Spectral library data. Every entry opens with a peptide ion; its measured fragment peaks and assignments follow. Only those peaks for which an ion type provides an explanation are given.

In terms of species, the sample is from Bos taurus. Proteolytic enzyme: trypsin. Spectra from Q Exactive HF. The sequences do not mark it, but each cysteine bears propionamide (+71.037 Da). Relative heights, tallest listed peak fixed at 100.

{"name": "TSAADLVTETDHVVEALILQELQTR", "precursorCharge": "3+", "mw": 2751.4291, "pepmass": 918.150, "data": [[189.09,15,"b_2"],[242.11,30,"b_3-18"],[258.11,10,"internal QE"],[260.12,19,"b_3"],[276.17,24,"y_2"],[331.16,11,"b_4"],[371.19,10,"internal LQE"],[404.22,32,"y_3"],[446.19,17,"b_5"],[517.31,35,"y_4"],[541.26,12,"b_6-18"],[559.27,15,"b_6"],[646.35,44,"y_5"],[658.34,10,"b_7"],[670.82,9,"b_13(2+)"],[757.38,11,"y_6-17"],[774.41,82,"y_6"],[784.88,23,"b_15(2+)"],[811.39,12,"b_16-18(2+)"],[820.39,33,"b_16(2+)"],[887.49,100,"y_7"],[1000.58,58,"y_8"],[1048.05,17,"y_18(2+)"],[1097.59,22,"y_19(2+)"],[1113.66,19,"y_9"],[1184.70,17,"y_10"],[1211.64,19,"y_21(2+)"],[1247.16,11,"y_22(2+)"],[1282.68,10,"y_23(2+)"],[1313.74,22,"y_11"],[1412.81,25,"y_12"],[1639.78,16,"b_16"]]}
Confidence: 99%